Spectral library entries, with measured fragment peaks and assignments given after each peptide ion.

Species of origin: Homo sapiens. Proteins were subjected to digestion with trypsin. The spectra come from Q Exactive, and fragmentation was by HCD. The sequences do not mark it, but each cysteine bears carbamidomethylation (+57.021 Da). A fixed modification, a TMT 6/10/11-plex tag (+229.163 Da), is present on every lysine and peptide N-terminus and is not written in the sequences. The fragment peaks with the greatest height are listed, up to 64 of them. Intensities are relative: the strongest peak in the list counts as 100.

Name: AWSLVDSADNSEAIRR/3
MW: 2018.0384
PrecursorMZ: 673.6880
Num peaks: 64
120.081 7
136.076 11
158.092 7 y1-NH3
159.076 7 int. SA
159.092 29 immonium W
173.128 6 int. SL-CO
175.119 77 y1
185.055 7
188.159 8
201.123 8 int. SL
215.103 10 int. VD
230.170 100 tag ion
248.181 41
256.092 7 int. DSA-H2O
258.174 21 y4²⁺
273.212 23 a1
274.103 7 int. DSA
301.208 52 b1
314.193 7 y2-NH3
343.254 7
366.211 9 y6²⁺
376.276 21
414.720 15 y7-NH3²⁺
423.233 69 y7²⁺
427.277 8 y3-NH3
459.293 11 a2
473.328 10
480.745 6 y8²⁺
487.287 28 b2
498.314 18 y4-NH3
515.341 10 y4
546.322 8 a3
546.380 7
556.309 21 b3-H2O
559.781 56 y10²⁺
573.310 9
574.319 93 b3
627.359 13 y5-NH3
653.379 12
659.407 17 a4
668.014 8 p-NH3³⁺
669.392 16 b4-H2O
687.403 97 b4
689.356 13
714.391 13 y6-NH3
731.412 6 y6
766.888 9 y14²⁺
786.475 24 b5
828.434 21 y7-NH3
845.460 12 y7
860.428 7
901.503 45 b6
931.458 9
931.968 15
932.471 20
943.459 16 y8-NH3
944.446 9
962.453 7
988.529 8 b7
1014.499 10 y9-NH3
1101.529 10 y10-NH3
1174.592 15 b9
1199.533 6
1216.556 12 y11-NH3
Probability correct: 99%

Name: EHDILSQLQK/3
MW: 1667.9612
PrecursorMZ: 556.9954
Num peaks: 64
120.081 2
140.082 2
175.119 10
197.129 2
201.123 5 int. LS
216.098 7 int. SQ
227.102 5
230.170 43 tag ion
234.642 5
243.665 2
248.181 15
248.639 16 b2²⁺
255.145 15
270.160 9
272.171 6
301.207 5
306.153 83 b3²⁺
339.692 4
348.697 39
359.213 11 b1
362.695 25 b4²⁺
368.229 2
376.276 46 y1
385.255 12
388.239 10
419.237 5 b5²⁺
453.748 7 b6-H2O²⁺
462.756 2 b6²⁺
468.277 4 a2
473.328 5
486.323 5 y2-H2O
487.308 13 y2-NH3
489.361 4
496.272 10 b2
501.323 18
504.334 38 y2
517.245 5
602.334 10
603.403 7
610.297 4
611.248 2
611.299 100 b3
611.349 5
617.418 23 y3
630.329 13
673.371 4
696.387 5 a4
699.426 2
701.366 23
718.428 8
724.382 22 b4
727.417 16
745.478 7 y4
811.470 2
812.469 4
831.514 5
832.509 9 y5
837.466 6 b5
840.503 5
883.511 5
906.490 5 b6-H2O
924.496 4 b6
954.543 15
957.548 12
Probability correct: 99%

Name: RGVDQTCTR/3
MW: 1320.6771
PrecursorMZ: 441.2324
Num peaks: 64
133.043 7 immonium C(cam)
133.061 2
158.092 11 y1-NH3
171.076 2
175.119 27 y1
193.640 3 b1²⁺
208.153 13
209.640 3
222.150 13 b2²⁺
227.670 2
228.163 27
230.170 7 tag ion
248.181 3
249.173 10
257.686 16
259.140 7 y2-NH3
262.085 3 int. TC
275.159 4
276.166 9 y2
280.197 10
290.165 2
293.205 34
301.208 2
329.198 100 b4²⁺
344.249 4
369.244 8
379.229 2
393.226 10 b5²⁺
398.270 4
410.236 11
426.236 2
426.266 21 b2-NH3
426.557 4
429.754 10
435.559 2 p-NH3³⁺
435.891 2 p-NH3³⁺ M+1
436.197 22 y3
443.753 3 b6²⁺
444.252 9
464.263 2
478.264 2
497.339 12
503.271 4
509.767 11
524.268 3
525.335 19 b3-NH3
537.245 21 y4
542.360 2 b3
560.292 3
582.283 3
583.286 3
583.787 4
604.255 3
640.360 19 b4-NH3
647.291 4 y5-H2O
648.279 16 y5-NH3
657.388 4 b4
665.303 34 y5
765.307 2
780.329 8 y6
936.421 3 y8
1039.366 2
1103.632 2
1312.891 2
Probability correct: 99%

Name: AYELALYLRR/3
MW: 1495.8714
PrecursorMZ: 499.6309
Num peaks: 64
120.081 14
136.076 49 immonium Y
157.133 9 int. LA-CO
158.092 7 y1-NH3
175.119 61 y1
185.128 6 int. LA
195.076 6
213.087 7
230.170 44 tag ion
248.180 8
249.159 9 int. LY-CO
273.212 6 a1
277.154 7 int. LY
288.203 6
293.113 8 int. YE
301.207 21 b1
301.676 31
304.187 8 y4²⁺
314.194 6 y2-NH3
320.147 9
360.730 7 y5²⁺
376.275 29
396.248 6 y6²⁺
427.278 10 y3-NH3
431.752 11
433.297 100
436.275 6 a2
444.304 6 y3
451.264 7
452.789 11 y7²⁺
460.263 38
464.270 32 b2
471.312 6
495.799 23
509.797 22
514.371 6
546.381 18
560.321 9
562.340 8
565.315 15 a3
574.319 37
585.320 6
590.341 26 y4-NH3
593.313 85 b3
602.345 8
607.366 10 y4
624.843 6
635.388 5
638.840 18
670.380 9
670.889 14
675.423 9
678.404 6 a4
680.359 16
703.426 21 y5-NH3
706.397 46 b4
720.452 6 y5
774.460 16 y6-NH3
777.434 30 b5
887.545 8 y7-NH3
890.517 8 b6
919.522 15
990.590 5
991.596 7
Probability correct: 99%